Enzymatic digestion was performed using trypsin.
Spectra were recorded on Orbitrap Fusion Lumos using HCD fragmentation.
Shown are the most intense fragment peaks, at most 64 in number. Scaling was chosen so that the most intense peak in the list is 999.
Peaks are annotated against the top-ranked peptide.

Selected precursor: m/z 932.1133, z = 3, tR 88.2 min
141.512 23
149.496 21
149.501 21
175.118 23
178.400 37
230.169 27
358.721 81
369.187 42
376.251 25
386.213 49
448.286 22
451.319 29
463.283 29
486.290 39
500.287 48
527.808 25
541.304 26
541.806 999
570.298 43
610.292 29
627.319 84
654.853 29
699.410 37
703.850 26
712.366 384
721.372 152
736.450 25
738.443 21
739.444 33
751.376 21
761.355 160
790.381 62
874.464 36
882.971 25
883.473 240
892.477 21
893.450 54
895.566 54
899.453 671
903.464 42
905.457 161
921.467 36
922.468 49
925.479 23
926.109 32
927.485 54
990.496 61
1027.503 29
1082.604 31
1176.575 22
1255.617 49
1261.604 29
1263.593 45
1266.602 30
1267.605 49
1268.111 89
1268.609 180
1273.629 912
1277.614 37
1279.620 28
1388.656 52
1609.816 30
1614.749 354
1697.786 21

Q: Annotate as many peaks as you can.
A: 175.118 is y1+ +R | 386.213 is y4+ +PGG | 570.298 is y6+ +PS | 627.319 is y7+ +G | 790.381 is y8+ +Y | 903.464 is y9+ +L | 990.496 is y10+ +S | 1176.575 is y11+ +W | 1273.629 is y12+ +P | 1388.656 is y13+ +D | 1614.749 is y15+ +PE | 376.251 is b1+ +[TMTpro]-A | 463.283 is b2+ +S | 358.721 is b4++ +PR | 500.287 is b6++ +PW | 761.355 is b10++ | 369.187 is y4-NH3+ | 610.292 is y7-NH3+ | 1255.617 is y12-H2O+ | 1697.786 is y16-H3PO4+ | 699.410 is b4-NH3+ | 1082.604 is b7-H3PO4+ | 541.806 is b7-H3PO4++ | 654.853 is b9-H3PO4++ | 712.366 is b10-H3PO4++ | 899.453 is parent-H3PO4+++ | 926.109 is parent-H2O+++

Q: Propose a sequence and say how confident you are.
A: [TMTpro]-ASPRPWT[Phospho]PEDPWSLYGPSPGGR, high

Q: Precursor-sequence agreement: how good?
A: Against the calculated m/z of 932.1152, the error is -2.0 ppm.